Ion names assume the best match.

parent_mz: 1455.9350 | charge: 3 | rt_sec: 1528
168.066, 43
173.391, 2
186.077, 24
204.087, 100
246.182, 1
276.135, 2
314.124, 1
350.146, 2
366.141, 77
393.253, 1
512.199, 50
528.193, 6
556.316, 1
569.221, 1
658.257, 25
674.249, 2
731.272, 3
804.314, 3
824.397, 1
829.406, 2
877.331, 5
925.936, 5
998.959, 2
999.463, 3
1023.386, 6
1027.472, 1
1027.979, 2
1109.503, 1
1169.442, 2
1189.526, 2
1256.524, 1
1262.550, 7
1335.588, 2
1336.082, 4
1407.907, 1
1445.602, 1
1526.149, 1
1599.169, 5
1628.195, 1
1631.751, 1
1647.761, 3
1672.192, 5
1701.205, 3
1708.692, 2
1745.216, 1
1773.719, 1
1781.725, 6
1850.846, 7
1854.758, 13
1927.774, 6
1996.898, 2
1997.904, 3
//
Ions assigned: 204.087 HexNAc oxonium, 366.141 HexHexNAc oxonium, 168.066 HexNAc-2H2O oxonium, 186.077 HexNAc-H2O oxonium, 1850.846 Y1, 528.193 Hex2HexNAc oxonium, 925.936 Y1 2+, 1647.761 Y0, 1027.979 Y2 2+ 13C, 829.406 y7, 1189.526 Y4 2+, 276.135 int FQ, 1027.472 Y2 2+, 246.182 y2, 824.397 Y0 2+, 393.253 y3, 556.316 y4
Candidate: LAFQNMNGSEYFVK, glycosylated (about 2718 Da of glycan, composition uncertain) 90%

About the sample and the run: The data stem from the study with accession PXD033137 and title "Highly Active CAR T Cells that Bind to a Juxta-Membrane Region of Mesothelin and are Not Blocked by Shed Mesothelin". The sample material stems from Homo sapiens. Sample details: extract: anti-MSLN affinity-purified shed MSLN, trypsin digest; fraction: pooled fractions. Proteins were digested with trypsin. Measurements were performed with Orbitrap Fusion as the instrument.